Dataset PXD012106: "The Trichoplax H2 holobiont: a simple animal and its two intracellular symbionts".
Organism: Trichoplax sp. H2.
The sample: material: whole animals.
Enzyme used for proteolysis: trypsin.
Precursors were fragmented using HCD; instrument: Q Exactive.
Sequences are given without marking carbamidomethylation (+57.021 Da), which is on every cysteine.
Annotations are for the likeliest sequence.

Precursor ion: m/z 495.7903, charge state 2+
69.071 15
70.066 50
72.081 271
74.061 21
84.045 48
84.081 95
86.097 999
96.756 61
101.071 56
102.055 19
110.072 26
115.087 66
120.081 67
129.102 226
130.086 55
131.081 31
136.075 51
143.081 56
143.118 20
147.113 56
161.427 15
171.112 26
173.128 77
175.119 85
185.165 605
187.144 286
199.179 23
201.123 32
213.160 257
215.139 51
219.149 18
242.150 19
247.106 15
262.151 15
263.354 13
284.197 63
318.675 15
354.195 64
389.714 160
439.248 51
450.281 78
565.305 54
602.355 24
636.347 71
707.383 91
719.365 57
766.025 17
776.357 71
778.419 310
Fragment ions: y1 = 175.119, y3 = 450.281, y4 = 565.305, y5 = 636.347, y5++ = 318.675, y6 = 707.383, y6++ = 354.195, y7 = 778.419, y7++ = 389.714, y8++ = 439.248, b2 = 213.160, b3 = 284.197, a2 = 185.165, int AA-CO = 115.087, int AA = 143.081, int VA-CO = 143.118, int VA = 171.112, int VAA = 242.150, imm(V) = 72.081, imm(K-NH3) = 84.081, imm(L/I) = 86.097, imm(F) = 120.081
Rank 1: LVAAADKFR
Confidence in the match: 0.99
Alternatives: none found
Calculated monoisotopic mass: 989.5658 Da | Precursor mass error: +0.2 ppm